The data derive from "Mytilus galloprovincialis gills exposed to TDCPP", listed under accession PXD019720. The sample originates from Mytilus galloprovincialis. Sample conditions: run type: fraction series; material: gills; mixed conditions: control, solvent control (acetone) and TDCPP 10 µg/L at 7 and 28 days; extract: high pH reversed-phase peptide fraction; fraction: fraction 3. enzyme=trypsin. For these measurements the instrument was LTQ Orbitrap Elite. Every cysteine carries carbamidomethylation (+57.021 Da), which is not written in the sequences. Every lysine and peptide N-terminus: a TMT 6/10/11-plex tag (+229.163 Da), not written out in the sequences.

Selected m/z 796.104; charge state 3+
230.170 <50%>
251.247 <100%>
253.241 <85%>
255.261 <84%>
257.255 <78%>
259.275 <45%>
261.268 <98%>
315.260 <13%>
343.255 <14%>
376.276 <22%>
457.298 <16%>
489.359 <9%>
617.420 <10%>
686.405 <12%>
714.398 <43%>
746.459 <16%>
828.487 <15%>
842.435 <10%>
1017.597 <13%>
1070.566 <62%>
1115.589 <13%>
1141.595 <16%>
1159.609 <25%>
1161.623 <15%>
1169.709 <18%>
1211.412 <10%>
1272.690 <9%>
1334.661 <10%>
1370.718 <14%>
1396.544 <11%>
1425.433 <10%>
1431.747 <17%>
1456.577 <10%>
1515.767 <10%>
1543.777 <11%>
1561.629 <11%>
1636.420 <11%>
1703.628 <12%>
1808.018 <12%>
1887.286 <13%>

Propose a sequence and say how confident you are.
LNQELQDALDDREQLK, 0.99

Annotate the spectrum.
* 1070.566 = b7
* 230.170 = cleaved tag
* 714.398 = b4
* 376.276 = y1
* 1431.747 = y10
* 746.459 = y4
* 457.298 = b2
* 1141.595 = b8
* 343.255 = b1
* 1017.597 = y6
* 315.260 = a1
* 1115.589 = y7-NH3
* 686.405 = a4
* 617.420 = y3
* 489.359 = y2

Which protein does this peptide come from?
Fused (MGAL_10B022898, A0A8B6E5F5), residues 900 to 915.

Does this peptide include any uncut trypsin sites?
Yes; the enzyme missed 1, after R12.

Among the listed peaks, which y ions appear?
y1, y2, y3, y4, y6 and y10.

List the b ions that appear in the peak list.
b1, b2, b4, b7 and b8.